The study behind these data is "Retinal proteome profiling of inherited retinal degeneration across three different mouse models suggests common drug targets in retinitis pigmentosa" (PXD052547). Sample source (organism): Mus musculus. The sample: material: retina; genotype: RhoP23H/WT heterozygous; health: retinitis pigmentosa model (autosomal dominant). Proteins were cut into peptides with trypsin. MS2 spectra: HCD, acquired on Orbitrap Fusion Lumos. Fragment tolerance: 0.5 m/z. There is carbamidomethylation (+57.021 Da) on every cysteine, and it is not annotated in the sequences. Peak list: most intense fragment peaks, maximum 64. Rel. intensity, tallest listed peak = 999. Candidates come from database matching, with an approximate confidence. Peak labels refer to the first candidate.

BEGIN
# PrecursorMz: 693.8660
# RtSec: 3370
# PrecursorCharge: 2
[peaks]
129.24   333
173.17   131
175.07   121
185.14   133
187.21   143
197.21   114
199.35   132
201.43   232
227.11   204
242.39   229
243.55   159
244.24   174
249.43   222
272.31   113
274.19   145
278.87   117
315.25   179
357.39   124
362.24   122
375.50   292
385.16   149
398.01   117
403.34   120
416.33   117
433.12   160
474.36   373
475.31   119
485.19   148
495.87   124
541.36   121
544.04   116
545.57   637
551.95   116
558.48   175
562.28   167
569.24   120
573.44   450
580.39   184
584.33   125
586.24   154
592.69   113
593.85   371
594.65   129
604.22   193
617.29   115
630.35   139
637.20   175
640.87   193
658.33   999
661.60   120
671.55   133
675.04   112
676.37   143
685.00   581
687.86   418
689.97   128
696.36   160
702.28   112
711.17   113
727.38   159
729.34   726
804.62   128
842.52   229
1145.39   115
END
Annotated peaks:
ion	m/z
y6+	658.33
b7+	729.34
y5+	545.57
p-H2O++	685.00
y4+	474.36
y11++	593.85
b8+	842.52
y10++	558.48
a3+	244.24
b6+	630.35
a2+	173.17
y1+	175.07
y3+	403.34
y4+ isotope	475.31
b3+	272.31
Peptide candidates:
1. EAASRDVLAADLR	highly likely, 90%
Chemical formula: C57H99N19O21 | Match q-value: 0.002 | Protein: Protein mono-ADP-ribosyltransferase PARP16 (Parp16, Q7TMM8)